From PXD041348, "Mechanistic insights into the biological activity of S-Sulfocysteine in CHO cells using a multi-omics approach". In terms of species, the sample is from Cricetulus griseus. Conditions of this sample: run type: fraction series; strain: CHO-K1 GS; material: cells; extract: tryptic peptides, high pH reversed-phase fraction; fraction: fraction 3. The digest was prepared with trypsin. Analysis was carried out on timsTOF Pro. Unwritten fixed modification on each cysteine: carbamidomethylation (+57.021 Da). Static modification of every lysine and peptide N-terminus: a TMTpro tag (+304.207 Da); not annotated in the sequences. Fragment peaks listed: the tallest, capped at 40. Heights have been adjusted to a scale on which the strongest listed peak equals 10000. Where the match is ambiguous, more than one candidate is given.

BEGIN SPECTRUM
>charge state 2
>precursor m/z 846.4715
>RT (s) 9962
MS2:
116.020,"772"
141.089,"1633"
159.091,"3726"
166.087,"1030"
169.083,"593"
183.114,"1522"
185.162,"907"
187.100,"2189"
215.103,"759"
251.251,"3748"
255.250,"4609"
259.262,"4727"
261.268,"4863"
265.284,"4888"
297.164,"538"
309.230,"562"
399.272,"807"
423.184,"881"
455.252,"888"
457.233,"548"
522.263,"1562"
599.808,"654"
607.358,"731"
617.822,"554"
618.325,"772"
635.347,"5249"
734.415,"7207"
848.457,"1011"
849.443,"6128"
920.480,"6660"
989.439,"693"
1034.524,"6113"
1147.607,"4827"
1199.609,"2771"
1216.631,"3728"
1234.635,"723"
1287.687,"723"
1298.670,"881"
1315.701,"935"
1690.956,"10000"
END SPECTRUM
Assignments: 522.263 is b2, 635.347 is b3, 734.415 is b4, 849.443 is b5, 920.480 is b6, 1034.524 is b7, 1147.607 is b8, 1234.635 is b9, 1216.631 is b9-18, 1315.701 is b10-18, 607.358 is a3, 215.103 is internal VD
First choice: GCIVDANLSVLNL
Chance of being right: 99%
Chemical formula: C67[13C]7H127N17[15N]2O23S
Calculated monoisotopic mass: 1690.9248 Da
Precursor mass error: +2.1 ppm
Share of listed intensity explained: 44%
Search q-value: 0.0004
Observed mass: 1690.928 Da
Specificity: one end was not made by the enzyme
Order not fixed by the main ion series: G1-C2, V10-L13